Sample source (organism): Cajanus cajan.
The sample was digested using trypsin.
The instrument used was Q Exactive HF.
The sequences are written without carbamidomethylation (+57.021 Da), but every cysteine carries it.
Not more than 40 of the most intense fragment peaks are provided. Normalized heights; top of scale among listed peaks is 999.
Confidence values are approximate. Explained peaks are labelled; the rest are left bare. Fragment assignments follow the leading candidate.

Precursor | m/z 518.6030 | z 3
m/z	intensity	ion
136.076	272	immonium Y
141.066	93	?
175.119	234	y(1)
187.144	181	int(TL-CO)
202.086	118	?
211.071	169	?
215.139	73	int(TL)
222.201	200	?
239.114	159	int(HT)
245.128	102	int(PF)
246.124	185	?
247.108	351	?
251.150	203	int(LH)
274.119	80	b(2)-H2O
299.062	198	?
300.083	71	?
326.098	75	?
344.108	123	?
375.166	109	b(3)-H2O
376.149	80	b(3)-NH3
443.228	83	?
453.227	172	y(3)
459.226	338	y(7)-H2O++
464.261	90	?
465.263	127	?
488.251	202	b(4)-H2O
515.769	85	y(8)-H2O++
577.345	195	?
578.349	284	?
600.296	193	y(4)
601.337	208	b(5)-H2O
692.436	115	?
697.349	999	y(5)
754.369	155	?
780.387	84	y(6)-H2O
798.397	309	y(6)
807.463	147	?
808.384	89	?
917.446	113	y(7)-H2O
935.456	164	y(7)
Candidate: QYTLLHTPFFMR
Posterior probability: 99%
Modifications: none
Formula: C74H108N18O17S
Cleavages seen: 6 of 11
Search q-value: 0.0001
Protein: serine--tRNA ligase (KK1_007018, A0A151U4W3)
Protein positions: 192-203
Observed mass: 1552.787 Da